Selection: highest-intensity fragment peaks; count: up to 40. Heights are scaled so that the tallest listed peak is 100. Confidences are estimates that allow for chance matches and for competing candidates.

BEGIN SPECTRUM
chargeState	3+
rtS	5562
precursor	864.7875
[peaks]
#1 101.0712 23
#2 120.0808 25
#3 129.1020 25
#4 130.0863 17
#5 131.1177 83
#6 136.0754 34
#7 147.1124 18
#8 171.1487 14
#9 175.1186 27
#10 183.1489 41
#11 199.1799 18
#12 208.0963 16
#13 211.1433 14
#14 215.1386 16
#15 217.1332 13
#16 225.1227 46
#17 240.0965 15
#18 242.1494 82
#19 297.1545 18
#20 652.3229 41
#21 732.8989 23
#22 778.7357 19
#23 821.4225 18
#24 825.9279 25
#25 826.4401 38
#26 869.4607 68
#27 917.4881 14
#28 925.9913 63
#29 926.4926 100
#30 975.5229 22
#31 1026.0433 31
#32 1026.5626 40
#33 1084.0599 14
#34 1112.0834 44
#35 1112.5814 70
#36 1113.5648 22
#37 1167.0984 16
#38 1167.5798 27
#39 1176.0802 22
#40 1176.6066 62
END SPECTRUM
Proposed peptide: LQQGDTVISGETAPIRPGNC[Carbamidomethyl]LPLR, 90%
Modified residues: carbamidomethylation on C20 | Calculated monoisotopic mass: 2591.3490 Da | Error: -3.2 ppm | Precursor neutral mass: 2591.341 Da | Order not fixed by the main ion series: L1-Q2, G4-D5, G10-E11, T12-R16, P17-L23
Peak labels:
- y1 +R, 175.12
- y8, 926.49
- y13(2+), 732.90
- y15(2+) +GE, 825.93
- y16(2+) +S, 869.46
- y17(2+) +I, 925.99
- y18(2+) +V, 975.52
- y19(2+) +T, 1026.04
- y21(2+) +GD, 1112.08
- b2 +LQ, 242.15
- y17-NH3(2+), 917.49
- y22-H2O(2+), 1167.10
- y22-NH3(2+), 1167.58
- b2-NH3, 225.12
- internal PI-CO, 183.15
- internal PI, 211.14
- Imm-Q, 101.07
- y21(2+) iso1, 1112.58

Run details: Cleavage enzyme: trypsin. Which instrument and fragmentation? Q Exactive and HCD.